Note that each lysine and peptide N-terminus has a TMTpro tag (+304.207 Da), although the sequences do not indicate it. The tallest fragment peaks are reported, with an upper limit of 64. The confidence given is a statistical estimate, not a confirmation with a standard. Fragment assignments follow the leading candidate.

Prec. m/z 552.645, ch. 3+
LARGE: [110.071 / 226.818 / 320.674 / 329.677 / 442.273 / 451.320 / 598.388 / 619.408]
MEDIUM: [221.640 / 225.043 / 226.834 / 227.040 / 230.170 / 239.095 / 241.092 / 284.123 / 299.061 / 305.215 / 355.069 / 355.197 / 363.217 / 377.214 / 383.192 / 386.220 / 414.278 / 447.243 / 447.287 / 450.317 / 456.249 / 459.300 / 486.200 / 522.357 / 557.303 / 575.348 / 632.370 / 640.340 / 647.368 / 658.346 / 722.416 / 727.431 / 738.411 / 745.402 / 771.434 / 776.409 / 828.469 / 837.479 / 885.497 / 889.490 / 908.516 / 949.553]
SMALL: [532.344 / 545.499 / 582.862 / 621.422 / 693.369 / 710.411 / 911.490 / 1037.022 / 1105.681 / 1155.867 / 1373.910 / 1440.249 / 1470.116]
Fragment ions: y1 +K = 451.320, y2 +F = 598.388, y3 +E = 727.431, y5 +GT = 885.497, b1 +H = 442.273, b1++ = 221.640, b2 +N(deam) = 557.303, b3 +T = 658.346, b3++ = 329.677, b4 +L = 771.434, b4++ = 386.220, y3-NH3 = 710.411, b3-H2O = 640.340, b3-H2O++ = 320.674, b4-H2O++ = 377.214, b6-H2O = 911.490, b6-H2O++ = 456.249, a1 = 414.278, prec++ = 828.469, imm H = 110.071, tag ion = 305.215
Top hit: HN(deam)TLGTEFK (99%)
Mods: deamidation on N2
Theoretical neutral mass: 1654.9176 Da
Backbone bonds with an ion: 7 of 8
Observed mass: 1654.913 Da
Order not fixed by the main ion series: G5-T6

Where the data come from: Digested with trypsin. The mass spectrometer used for acquisition was Orbitrap Fusion Lumos.